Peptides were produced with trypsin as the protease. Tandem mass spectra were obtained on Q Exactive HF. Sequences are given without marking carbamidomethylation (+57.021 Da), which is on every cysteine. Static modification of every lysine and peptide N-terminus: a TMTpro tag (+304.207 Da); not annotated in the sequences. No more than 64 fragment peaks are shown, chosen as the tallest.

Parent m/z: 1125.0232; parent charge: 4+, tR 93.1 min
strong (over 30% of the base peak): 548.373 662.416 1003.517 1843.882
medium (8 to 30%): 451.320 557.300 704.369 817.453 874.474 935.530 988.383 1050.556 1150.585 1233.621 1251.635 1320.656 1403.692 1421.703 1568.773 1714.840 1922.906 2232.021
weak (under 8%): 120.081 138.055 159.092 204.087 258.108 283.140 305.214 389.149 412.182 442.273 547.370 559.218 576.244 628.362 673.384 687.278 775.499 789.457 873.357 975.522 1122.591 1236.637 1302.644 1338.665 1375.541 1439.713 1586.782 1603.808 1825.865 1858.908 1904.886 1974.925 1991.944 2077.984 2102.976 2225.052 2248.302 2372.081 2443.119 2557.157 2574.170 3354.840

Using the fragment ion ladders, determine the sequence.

The precursor at m/z 1125.0232, charge 4+, has a neutral mass of 4496.064 Da.

y series (read from the C-terminus; start 19.018, water plus a proton):
y1 451.320: +432.302 = K(+304.21)
y2 548.373: +97.053 = P
y3 662.416: +114.043 = N
y4 775.499: +113.083 = L/I
y5 935.530: +160.031 = C(+57.02)
y6 1050.556: +115.026 = D
y7 1236.637: +186.081 = W
y 1825.865: +589.228 = residues not identified by this step
y 1922.906: +97.041 = P
From the last y ion to the intact peptide (MH+): 2574.16 = residues not identified by this step

The b ions, taken from the N-terminus, build up from a proton (1.007):
b1 442.273: +441.266 = H with the terminal +304.21
b2 557.300: +115.027 = D
b3 704.369: +147.069 = F
b4 817.453: +113.084 = L/I
b5 874.474: +57.021 = G
b6 1003.517: +129.043 = E
b7 1150.585: +147.068 = F
b8 1251.635: +101.050 = T
b9 1338.665: +87.030 = S
b10 1439.713: +101.048 = T
b11 1586.782: +147.069 = F
b12 1714.840: +128.058 = Q
b13 1843.882: +129.042 = E
b14 1974.925: +131.043 = M
b15 2102.976: +128.051 = Q
b16 2232.021: +129.045 = E

The complement of y 1922.906 lies 343.15 from b 2232.021: residues not identified by this step

The steps fix HDFLGEFTSTFQEMQE<343.15>P<589.228>WDCLNPK, where a mass stands for residues that they leave open. L = Leu or Ile.

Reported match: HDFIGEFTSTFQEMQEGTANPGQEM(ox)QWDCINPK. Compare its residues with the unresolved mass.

Gap 343.15 -> GTAN (343.149)
Gap 589.228 -> GQEM(ox)Q (589.217)
Its calculated mass is 4496.064 Da, and the precursor gives 4496.064.

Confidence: 98%
Ions assigned: immonium F at 120.08, immonium W at 159.09, int. QE at 258.11, int. ANP at 283.14, tag ion at 305.21, int. QEM at 389.15, int. PGQE at 412.18, b1 at 442.27, y1 at 451.32, y2 at 548.37, b2 at 557.30, int. PGQEM(ox) at 559.22, y3 at 662.42, int. PGQEM(ox)Q at 687.28, b3 at 704.37, y4 at 775.50, a4 at 789.46, b4 at 817.45, b5 at 874.47, y5 at 935.53, a6 at 975.52, b6 at 1003.52, y6 at 1050.56, a7 at 1122.59, b7 at 1150.59, b8-H2O at 1233.62, y7 at 1236.64, b8 at 1251.64, b9-H2O at 1320.66, b9 at 1338.67, b10-H2O at 1421.70, b10 at 1439.71, b11-H2O at 1568.77, b11 at 1586.78, b12 at 1714.84, y12 at 1825.87, b13 at 1843.88, y13-CH4SO at 1858.91, y13-H2O at 1904.89, y13 at 1922.91, b14 at 1974.93, b15 at 2102.98, b16 at 2232.02, b18-H2O at 2372.08, b19-H2O at 2443.12, b20-H2O at 2557.16